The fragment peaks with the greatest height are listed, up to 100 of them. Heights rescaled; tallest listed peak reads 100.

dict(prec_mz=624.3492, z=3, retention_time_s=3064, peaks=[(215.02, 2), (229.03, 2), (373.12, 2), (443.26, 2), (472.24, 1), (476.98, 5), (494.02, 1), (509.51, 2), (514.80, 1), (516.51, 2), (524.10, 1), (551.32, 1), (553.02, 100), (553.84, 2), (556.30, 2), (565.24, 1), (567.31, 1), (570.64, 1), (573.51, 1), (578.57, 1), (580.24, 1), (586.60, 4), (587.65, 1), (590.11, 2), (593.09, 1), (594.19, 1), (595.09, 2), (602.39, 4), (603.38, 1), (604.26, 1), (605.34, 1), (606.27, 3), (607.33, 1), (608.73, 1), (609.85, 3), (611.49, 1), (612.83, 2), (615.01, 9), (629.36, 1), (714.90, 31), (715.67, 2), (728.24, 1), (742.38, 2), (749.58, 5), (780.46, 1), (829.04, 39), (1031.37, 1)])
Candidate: ITPMPGAPQHVLGVANIR
Probability correct: 0.90
Mods: none; Calculated mass: 1870.0247 Da; Precursor mass error: +0.6 ppm; Matched intensity: 72%; From protein: Chemotaxis protein CheV (BAE27_04890, A0A1E7YNW0); Residues: 55-72; Taxon: Acidithiobacillus caldus; Order not fixed by the main ion series: P3-M4, P5-A7, P8-R18
Ion assignments: 602.39 -> y11 2+; 714.90 -> y14 2+; 476.98 -> y14 3+; 829.04 -> y16 2+; 553.02 -> y16 3+; 586.60 -> y17 3+

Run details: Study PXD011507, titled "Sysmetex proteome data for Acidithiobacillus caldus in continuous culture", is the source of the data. The sample was obtained from Acidithiobacillus caldus. Acetone-precipitated proteins dissolved in urea/thiourea, reduced with DTT, alkylated with iodoacetamide, digested with LysC then trypsin, desalted on STAGE tips; nano-LC with a 180 min gradient, Orbitrap MS/MS, positive mode, data-dependent acquisition. Enzyme used for proteolysis: trypsin. Peptides were fragmented with CID and the spectra were recorded on LTQ Orbitrap Elite. The fragment scans are low resolution (about ±0.5 m/z).